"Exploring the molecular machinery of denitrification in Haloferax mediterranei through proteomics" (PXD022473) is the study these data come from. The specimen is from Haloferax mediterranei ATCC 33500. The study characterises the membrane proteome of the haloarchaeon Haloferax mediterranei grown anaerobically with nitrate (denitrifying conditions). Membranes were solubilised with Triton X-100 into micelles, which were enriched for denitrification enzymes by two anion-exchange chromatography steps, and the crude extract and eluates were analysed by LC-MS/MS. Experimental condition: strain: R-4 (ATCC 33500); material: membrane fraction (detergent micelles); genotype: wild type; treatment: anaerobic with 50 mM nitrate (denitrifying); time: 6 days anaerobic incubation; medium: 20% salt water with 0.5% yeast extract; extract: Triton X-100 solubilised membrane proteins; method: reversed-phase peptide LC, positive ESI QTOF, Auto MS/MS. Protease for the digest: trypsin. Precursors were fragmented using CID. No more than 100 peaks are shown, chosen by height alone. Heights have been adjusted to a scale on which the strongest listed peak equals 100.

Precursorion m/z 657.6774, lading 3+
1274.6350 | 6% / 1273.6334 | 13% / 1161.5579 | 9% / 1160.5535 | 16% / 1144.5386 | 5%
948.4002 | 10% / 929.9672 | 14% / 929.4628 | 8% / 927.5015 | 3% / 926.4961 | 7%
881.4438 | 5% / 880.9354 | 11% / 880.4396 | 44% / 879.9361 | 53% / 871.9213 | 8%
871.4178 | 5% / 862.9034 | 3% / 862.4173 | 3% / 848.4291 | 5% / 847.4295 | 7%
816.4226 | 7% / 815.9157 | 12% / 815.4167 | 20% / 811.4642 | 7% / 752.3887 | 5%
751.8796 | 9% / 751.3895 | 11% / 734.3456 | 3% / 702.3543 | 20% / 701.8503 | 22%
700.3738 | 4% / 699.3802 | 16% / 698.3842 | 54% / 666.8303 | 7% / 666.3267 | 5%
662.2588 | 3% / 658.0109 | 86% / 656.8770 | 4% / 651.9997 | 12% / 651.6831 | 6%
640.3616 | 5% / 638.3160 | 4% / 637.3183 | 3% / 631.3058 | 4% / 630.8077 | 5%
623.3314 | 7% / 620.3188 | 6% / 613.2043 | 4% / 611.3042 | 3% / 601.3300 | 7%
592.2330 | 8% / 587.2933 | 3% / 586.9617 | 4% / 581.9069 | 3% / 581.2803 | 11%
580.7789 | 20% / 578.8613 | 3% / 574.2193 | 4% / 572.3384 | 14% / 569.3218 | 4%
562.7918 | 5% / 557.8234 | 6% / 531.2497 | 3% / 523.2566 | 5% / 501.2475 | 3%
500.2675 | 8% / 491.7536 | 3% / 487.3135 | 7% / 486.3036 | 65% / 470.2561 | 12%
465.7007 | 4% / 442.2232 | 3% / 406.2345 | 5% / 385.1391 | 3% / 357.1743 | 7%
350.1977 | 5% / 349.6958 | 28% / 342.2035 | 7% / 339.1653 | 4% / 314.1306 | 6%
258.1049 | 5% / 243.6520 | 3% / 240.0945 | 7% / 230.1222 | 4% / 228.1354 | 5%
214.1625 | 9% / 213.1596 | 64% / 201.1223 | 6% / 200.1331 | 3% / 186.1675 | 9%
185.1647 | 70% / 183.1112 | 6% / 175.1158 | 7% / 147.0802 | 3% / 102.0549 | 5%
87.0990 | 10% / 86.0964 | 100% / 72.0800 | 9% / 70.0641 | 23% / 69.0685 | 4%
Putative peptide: no reliable match
Precursor neutral mass: 1970.010 Da